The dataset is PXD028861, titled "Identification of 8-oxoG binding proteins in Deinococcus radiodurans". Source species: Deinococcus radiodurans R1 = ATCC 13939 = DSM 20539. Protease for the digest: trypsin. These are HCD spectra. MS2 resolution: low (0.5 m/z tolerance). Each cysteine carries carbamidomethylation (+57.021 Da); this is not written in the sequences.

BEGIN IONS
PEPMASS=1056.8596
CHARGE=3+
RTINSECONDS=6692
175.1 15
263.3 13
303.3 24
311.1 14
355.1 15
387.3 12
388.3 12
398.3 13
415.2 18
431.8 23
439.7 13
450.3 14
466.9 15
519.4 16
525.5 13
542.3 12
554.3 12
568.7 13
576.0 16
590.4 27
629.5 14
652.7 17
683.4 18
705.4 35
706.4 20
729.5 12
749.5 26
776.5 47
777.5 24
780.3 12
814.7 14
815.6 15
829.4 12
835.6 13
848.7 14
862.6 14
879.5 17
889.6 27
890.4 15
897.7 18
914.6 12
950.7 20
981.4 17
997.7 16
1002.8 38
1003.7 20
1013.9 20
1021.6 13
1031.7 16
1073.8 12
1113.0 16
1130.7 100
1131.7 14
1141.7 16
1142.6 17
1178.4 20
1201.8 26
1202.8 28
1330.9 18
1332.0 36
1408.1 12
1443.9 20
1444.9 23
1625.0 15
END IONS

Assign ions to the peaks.
175.1 = y1+, 263.3 = b2+, 303.3 = y3+, 519.4 = y5+, 590.4 = y6+, 705.4 = y7+, 706.4 = y7+ isotope, 749.5 = b14++, 776.5 = y8+, 777.5 = y8+ isotope, 889.6 = y9+, 890.4 = y9+ isotope, 914.6 = b8+, 1002.8 = y10+, 1003.7 = y10+ isotope, 1073.8 = y11+, 1130.7 = y12+, 1131.7 = y12+ isotope, 1141.7 = b10+, 1201.8 = y13+, 1330.9 = y14+, 1443.9 = y15+

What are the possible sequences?
VYVPHGM(ox)NVQVAEGEVIEAGALLADASEGAR (99%)

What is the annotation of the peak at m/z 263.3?
The annotation at m/z 263.3 is b2+, which stands for the first 2 residues (VY), charge 1+.